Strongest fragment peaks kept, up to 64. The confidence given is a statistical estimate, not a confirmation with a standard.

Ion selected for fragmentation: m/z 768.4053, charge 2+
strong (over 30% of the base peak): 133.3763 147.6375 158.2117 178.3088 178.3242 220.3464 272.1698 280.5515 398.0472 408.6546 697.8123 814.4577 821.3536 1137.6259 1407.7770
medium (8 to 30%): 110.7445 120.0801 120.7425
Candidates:
1) AQQASHVGWVTVPR (0.60)
Neutral mass: 1534.796 Da
Fragment ions: y2 = 272.17; y7 = 814.46; y10 = 1137.63

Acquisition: The study covers Yarrowia lipolytica and Rhodotorula toruloides. Sample conditions: strain: IFO0880; material: cells; method: label-free data-dependent acquisition, Orbitrap Fusion Lumos. Cleavage enzyme: trypsin. Fragmentation type: HCD.